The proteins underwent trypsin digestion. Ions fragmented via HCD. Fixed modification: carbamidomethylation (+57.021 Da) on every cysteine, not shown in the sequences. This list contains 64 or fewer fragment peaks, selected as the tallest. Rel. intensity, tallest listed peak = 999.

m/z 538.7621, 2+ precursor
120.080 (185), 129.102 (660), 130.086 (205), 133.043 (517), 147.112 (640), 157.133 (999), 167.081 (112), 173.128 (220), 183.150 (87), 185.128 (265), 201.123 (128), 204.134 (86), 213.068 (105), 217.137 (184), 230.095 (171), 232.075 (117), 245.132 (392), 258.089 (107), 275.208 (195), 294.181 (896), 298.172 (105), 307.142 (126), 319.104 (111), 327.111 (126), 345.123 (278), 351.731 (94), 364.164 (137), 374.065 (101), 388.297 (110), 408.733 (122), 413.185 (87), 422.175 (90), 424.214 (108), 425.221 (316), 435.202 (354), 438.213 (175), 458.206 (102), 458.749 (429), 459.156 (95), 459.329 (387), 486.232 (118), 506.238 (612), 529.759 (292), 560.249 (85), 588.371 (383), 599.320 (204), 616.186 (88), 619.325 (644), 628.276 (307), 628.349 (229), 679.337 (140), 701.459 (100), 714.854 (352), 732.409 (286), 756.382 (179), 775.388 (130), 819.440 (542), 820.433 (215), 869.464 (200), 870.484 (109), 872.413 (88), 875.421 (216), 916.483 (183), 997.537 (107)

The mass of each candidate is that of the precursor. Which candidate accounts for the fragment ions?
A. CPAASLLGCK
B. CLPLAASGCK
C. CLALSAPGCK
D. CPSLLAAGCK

Answer: D
Matched ions (b and y): 7 for A, 5 for B, 5 for C and 13 for D.

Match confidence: 0.99
Explained peaks: 129.102 [y1-H2O]; 130.086 [y1-NH3]; 133.043 [a1]; 147.112 [y1]; 230.095 [a2]; 258.089 [b2]; 307.142 [y2]; 327.111 [b3-H2O]; 345.123 [b3]; 364.164 [y3]; 435.202 [y4]; 458.206 [b4]; 458.749 [y9 2+]; 506.238 [y5]; 529.759 [parent-H2O 2+]; 619.325 [y6]; 732.409 [y7]; 819.440 [y8]; 916.483 [y9]